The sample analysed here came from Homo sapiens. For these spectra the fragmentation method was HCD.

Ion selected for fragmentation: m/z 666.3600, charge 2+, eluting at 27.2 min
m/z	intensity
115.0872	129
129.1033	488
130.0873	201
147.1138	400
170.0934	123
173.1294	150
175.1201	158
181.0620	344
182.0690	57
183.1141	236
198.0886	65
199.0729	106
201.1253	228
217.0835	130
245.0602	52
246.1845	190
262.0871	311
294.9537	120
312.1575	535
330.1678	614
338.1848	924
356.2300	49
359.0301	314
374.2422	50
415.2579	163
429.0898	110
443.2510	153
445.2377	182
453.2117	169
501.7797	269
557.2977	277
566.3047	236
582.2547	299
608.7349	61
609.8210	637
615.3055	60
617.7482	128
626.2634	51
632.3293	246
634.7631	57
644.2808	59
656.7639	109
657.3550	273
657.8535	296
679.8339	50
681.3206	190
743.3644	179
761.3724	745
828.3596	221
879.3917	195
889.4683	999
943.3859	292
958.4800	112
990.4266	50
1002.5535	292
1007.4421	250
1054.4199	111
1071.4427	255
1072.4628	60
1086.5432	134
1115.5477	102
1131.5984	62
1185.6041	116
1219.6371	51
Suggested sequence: LSEIKEEEQVK [secure]
Theoretical neutral mass: 1330.6980 Da | Explained intensity: 62% | Cleavages seen: 9 of 10 | Protein: Leucine-rich repeat flightless-interacting protein 1 (LRRFIP1, Q32MZ4) | Protein positions: 602-612
Assigned peaks: y1 = 147.1138; y2 = 246.1845; y3 = 374.2422; y5 = 632.3293; y6 = 761.3724; y7 = 889.4683; y7 2+ = 445.2377; y8 = 1002.5535; y8 2+ = 501.7797; y9 = 1131.5984; y9 2+ = 566.3047; y10 2+ = 609.8210; b2 = 201.1253; b3 = 330.1678; b4 = 443.2510; b8 = 958.4800; b9 = 1086.5432; b10 = 1185.6041; y1-H2O = 129.1033; y1-NH3 = 130.0873; y3-H2O = 356.2300; y5-NH3 = 615.3055; y6-H2O = 743.3644; y9-H2O 2+ = 557.2977; b2-H2O = 183.1141; b3-H2O = 312.1575; a2 = 173.1294; a4 = 415.2579; precursor-H2O 2+ = 657.3550; precursor-NH3 2+ = 657.8535; internal SE-H2O = 199.0729; internal SE = 217.0835